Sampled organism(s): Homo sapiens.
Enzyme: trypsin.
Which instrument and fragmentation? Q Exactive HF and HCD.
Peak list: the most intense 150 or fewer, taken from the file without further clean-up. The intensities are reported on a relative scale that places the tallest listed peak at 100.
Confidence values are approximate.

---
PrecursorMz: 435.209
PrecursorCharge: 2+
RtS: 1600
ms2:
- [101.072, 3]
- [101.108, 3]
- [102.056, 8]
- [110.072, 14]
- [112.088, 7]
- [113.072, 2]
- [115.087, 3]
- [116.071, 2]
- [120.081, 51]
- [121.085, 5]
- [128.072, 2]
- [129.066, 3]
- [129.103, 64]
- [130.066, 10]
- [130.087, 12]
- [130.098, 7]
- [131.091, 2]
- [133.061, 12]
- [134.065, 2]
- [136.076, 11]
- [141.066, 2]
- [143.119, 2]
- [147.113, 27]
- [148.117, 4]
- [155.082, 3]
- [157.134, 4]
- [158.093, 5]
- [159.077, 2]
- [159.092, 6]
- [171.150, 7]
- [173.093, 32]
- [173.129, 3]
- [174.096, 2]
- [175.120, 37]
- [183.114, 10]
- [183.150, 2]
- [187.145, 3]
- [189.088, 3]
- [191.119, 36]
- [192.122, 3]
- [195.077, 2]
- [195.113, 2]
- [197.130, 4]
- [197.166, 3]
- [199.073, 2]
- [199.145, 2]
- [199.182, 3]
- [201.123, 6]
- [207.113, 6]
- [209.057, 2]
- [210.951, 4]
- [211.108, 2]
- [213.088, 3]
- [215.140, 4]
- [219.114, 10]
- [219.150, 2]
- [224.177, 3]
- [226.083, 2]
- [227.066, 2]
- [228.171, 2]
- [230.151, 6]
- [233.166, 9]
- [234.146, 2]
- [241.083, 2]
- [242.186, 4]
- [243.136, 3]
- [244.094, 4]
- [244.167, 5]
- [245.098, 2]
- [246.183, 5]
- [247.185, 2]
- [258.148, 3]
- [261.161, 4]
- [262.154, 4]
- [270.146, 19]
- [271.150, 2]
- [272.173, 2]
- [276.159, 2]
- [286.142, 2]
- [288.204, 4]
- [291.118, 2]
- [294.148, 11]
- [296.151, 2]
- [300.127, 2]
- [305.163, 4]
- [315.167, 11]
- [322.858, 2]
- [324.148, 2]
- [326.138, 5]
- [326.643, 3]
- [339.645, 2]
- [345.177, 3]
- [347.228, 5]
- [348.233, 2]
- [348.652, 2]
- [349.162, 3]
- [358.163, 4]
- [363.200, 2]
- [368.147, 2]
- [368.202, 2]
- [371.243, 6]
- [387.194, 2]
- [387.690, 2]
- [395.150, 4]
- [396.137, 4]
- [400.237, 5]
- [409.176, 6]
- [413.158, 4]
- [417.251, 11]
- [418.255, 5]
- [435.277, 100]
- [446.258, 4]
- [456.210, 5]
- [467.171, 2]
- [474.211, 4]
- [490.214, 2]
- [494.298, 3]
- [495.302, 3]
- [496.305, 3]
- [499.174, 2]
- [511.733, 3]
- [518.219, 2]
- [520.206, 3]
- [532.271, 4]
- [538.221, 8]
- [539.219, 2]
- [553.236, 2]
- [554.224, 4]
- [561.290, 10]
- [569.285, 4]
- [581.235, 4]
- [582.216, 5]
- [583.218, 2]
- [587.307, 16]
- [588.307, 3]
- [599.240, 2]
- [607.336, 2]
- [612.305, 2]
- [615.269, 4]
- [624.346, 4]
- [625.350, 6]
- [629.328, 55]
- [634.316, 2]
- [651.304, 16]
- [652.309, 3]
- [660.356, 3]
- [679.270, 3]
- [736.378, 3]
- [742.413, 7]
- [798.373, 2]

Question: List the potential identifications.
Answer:
* AFLEDM[+15.9949]K - almost certain

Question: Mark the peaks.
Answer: 101.11: imm K, 102.06: imm E, 120.08: imm F, 121.09: imm F iso1, 129.10: y_1-H2O, 130.09: y_1-NH3, 131.09: y_1-NH3 iso1, 147.11: y_1, 148.12: y_1 iso1, 191.12: a_2, 192.12: a_2 iso1, 219.11: b_2, 230.15: y_2-CH4SO, 294.15: y_2, 345.18: y_3-CH4SO, 358.16: internal LED, 409.18: y_3, 520.21: y_4-H2O, 538.22: y_4, 539.22: y_4 iso1, 587.31: y_5-CH4SO, 588.31: y_5-CH4SO iso1, 651.30: y_5, 652.31: y_5 iso1, 798.37: y_6